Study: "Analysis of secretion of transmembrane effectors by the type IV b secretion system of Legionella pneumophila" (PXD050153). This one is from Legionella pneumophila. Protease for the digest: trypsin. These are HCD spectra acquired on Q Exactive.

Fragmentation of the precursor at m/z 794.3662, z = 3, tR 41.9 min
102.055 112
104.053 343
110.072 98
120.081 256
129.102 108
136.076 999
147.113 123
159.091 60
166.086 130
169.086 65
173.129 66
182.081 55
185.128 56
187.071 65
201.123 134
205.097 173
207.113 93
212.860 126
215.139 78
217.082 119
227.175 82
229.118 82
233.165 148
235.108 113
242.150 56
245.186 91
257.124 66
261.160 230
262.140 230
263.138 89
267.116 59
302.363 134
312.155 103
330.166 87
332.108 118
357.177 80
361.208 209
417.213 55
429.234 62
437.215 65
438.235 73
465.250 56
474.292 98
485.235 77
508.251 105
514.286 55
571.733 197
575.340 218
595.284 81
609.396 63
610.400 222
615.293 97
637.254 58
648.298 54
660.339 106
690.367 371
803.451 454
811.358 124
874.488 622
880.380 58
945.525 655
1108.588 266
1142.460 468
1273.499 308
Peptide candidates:
#1 GELHASSESEDMYAAIDTLVDK - 0.99
Mods: none
Formula: C100H157N25O40S
Mass error: +1.1 ppm
Explained intensity: 73%
Residues the ladder does not order: G1-E2, L3-H4, S7-E8, S9-D11
Ion assignments:
102.055 112 imm E
104.053 343 imm M
110.072 98 imm H
120.081 256 ?
129.102 108 y_1-H2O
136.076 999 imm Y
147.113 123 y_1
159.091 60 ?
166.086 130 ?
169.086 65 ?
173.129 66 ?
182.081 55 ?
185.128 56 internal AI
187.071 65 b_2
201.123 134 internal ID-CO
205.097 173 ?
207.113 93 internal YA-CO
212.860 126 ?
215.139 78 internal TL
217.082 119 internal SE
227.175 82 ?
229.118 82 internal ID
233.165 148 ?
235.108 113 internal YA
242.150 56 ?
245.186 91 ?
257.124 66 ?
261.160 230 ?
262.140 230 y_2
263.138 89 ?
267.116 59 ?
302.363 134 ?
312.155 103 internal IDT-H2O
330.166 87 internal IDT
332.108 118 internal SED
357.177 80 ?
361.208 209 y_3
417.213 55 ?
429.234 62 y_8-NH3^2
437.215 65 b_4
438.235 73 ?
465.250 56 ?
474.292 98 y_4
485.235 77 ?
508.251 105 b_5
514.286 55 ?
571.733 197 b_11^2
575.340 218 y_5
595.284 81 b_6
609.396 63 ?
610.400 222 ?
615.293 97 ?
637.254 58 b_12^2
648.298 54 ?
660.339 106 ?
690.367 371 y_6
803.451 454 y_7
811.358 124 b_8
874.488 622 y_8
880.380 58 b_9-H2O
945.525 655 y_9
1108.588 266 y_10
1142.460 468 b_11
1273.499 308 b_12